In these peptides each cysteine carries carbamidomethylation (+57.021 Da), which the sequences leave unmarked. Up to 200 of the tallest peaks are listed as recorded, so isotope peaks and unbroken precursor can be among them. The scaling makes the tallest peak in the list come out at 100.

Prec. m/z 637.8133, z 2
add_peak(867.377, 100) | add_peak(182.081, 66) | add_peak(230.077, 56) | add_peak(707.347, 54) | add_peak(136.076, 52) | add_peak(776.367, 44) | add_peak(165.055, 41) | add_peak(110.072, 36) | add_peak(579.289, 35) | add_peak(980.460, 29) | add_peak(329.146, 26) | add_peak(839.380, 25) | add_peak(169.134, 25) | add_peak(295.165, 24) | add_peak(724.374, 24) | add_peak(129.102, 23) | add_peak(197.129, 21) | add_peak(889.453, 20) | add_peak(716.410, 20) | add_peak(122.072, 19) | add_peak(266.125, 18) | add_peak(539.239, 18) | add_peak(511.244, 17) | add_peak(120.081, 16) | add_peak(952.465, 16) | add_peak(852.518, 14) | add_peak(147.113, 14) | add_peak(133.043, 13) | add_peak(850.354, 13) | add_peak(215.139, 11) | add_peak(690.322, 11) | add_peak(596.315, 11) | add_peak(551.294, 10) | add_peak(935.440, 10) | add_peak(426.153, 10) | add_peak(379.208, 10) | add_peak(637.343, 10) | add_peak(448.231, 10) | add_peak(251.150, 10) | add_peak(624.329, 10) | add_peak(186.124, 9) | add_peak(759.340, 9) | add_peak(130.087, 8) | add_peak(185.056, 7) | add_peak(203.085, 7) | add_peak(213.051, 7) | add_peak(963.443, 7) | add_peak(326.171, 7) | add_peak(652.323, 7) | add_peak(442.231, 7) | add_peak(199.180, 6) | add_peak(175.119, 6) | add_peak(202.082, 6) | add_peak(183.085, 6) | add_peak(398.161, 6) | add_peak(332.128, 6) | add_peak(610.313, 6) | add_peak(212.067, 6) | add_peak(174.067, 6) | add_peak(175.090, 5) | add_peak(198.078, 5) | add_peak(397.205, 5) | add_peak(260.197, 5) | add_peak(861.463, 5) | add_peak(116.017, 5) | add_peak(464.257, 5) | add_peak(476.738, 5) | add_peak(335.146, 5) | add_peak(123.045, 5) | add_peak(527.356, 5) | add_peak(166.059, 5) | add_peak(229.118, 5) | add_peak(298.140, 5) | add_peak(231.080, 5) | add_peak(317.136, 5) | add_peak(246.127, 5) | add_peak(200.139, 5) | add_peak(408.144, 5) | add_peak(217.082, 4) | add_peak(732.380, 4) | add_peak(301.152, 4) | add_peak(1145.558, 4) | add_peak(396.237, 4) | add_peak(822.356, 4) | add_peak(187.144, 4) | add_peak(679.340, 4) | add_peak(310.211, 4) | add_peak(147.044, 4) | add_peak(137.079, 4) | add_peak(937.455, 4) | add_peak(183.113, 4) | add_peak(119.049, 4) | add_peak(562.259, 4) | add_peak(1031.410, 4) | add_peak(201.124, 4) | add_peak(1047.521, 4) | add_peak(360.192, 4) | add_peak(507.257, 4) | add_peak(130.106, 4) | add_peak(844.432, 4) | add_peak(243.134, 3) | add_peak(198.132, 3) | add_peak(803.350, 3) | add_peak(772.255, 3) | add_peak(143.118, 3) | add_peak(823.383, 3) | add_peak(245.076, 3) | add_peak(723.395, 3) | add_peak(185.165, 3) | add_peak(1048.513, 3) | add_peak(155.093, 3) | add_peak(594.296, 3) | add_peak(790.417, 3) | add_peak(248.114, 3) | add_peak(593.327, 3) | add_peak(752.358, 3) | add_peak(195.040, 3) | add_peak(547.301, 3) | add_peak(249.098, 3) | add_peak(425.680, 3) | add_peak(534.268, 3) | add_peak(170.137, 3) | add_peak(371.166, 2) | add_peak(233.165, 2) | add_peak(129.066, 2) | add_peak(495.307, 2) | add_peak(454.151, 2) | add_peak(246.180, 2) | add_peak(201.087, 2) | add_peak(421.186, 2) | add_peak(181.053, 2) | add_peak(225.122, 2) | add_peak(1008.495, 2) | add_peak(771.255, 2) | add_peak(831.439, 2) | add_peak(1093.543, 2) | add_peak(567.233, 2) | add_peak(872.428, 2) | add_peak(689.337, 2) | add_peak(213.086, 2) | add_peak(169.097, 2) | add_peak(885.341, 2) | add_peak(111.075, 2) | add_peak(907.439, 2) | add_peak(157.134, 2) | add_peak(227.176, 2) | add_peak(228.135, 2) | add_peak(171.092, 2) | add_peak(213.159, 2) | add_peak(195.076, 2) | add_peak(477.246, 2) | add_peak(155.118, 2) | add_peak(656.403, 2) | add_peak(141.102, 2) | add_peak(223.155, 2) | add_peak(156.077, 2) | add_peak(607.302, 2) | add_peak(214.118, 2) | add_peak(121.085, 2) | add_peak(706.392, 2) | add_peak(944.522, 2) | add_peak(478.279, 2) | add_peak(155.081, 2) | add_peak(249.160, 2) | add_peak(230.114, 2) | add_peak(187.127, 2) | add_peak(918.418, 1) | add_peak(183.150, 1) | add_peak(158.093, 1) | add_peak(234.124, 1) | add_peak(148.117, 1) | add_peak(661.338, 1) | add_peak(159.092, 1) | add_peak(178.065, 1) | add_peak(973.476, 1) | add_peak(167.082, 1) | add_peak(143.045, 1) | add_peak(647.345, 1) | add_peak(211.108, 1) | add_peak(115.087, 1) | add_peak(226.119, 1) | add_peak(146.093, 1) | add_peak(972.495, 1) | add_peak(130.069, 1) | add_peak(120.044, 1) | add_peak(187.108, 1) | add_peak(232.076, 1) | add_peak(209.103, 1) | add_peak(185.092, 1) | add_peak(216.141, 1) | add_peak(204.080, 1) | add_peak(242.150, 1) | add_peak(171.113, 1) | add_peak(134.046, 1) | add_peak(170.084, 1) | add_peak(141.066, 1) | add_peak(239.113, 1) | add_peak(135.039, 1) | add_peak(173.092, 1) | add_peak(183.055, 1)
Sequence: QHAVDFEGMLK
How sure: strong
PTMs: none; Formula: C56H87N15O17S; Mass error: -0.4 ppm; Bond coverage: 4 of 10; Observed mass: 1273.612 Da; Order taken from the database: Q1-H2, A3-D5, F6-M9
Fragment assignments: 147.113 (y(1)+ +K) | 260.197 (y(2)+ +L) | 724.374 (y(6)+) | 266.125 (b(2)+ +QH) | 129.102 (y(1)-H2O+) | 130.087 (y(1)-NH3+) | 707.347 (y(6)-NH3+) | 248.114 (b(2)-H2O+) | 249.098 (b(2)-NH3+) | 110.072 (immonium H) | 120.081 (immonium F) | 111.075 (immonium H M+1) | 121.085 (immonium F M+1) | 130.106 (y(1)-H2O+ M+1) | 148.117 (y(1)+ M+1)

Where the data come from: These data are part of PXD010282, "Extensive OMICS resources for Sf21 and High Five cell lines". The study covers Spodoptera frugiperda and Trichoplusia ni. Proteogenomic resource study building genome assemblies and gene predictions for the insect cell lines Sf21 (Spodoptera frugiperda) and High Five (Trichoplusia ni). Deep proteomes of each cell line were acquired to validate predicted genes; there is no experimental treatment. Conditions of this sample: strain: Sf21; material: cells; extract: tryptic peptides, high pH reversed-phase prefractionated; method: MaxQuant Andromeda peak list, HCD FTMS. Enzyme: trypsin. The peak lists were processed by MaxQuant, which moves fragments of known charge to their 1+ m/z.